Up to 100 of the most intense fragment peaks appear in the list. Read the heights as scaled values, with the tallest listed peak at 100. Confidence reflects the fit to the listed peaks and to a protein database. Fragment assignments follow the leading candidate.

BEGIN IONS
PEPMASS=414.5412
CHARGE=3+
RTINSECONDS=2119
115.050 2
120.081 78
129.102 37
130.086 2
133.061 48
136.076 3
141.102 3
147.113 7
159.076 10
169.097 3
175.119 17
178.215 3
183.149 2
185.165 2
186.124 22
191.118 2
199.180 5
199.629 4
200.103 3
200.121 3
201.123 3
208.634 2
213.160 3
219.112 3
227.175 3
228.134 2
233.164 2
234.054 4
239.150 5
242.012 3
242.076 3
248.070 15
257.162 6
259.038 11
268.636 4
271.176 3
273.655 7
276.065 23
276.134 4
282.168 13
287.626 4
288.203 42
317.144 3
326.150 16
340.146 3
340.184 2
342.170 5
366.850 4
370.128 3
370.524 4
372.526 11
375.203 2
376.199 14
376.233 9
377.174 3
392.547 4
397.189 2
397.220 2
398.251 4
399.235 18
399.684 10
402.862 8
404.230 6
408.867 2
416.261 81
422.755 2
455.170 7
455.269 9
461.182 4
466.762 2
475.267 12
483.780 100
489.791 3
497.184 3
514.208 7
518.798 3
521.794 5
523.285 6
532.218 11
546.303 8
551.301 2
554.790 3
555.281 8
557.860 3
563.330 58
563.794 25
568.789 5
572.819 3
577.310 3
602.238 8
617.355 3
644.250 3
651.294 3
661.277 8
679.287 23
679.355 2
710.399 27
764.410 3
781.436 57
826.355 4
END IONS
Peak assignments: y1 +R = 175.119; y2 +I = 288.203; y3 +Q = 416.261; y3++ = 208.634; y4 +F = 563.330; y4++ = 282.168; y5 +F = 710.399; y6 +A = 781.436; y7++ +K = 455.269; y8++ +G = 483.780; y9++ +C[Carbamidomethyl] = 563.794; y9+++ = 376.199; b2 +DC[Carbamidomethyl] = 276.065; b4 +GK = 461.182; b5 +A = 532.218; b6 +F = 679.287; b6++ = 340.146; b7 +F = 826.355; y2-NH3 = 271.176; y3-H2O = 398.251; y3-NH3 = 399.235; y3-NH3++ = 200.121; y4-NH3 = 546.303; y4-NH3++ = 273.655; y6-NH3 = 764.410; y8-NH3++ = 475.267; y9-NH3++ = 555.281; b5-H2O = 514.208; b6-H2O = 661.277; a2 = 248.070; a6 = 651.294; precursor-NH3+++ = 408.867; int(GK) = 186.124; int(AF-CO) = 191.118; int(AF) = 219.112; int(GKA) = 257.162; int(FQ) = 276.134; int(GKAF) = 404.230; imm F = 120.081
Best match: DC[Carbamidomethyl]GKAFFQIR - 99%
Theoretical neutral mass: 1240.6023 Da
Precursor error: -0.4 ppm
Matched intensity: 69%
Bonds covered: 9 of 9
Order not shown by the fragments: none

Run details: Experimental condition: run type: standard. Fragmentation by HCD. Source: synthetic peptides.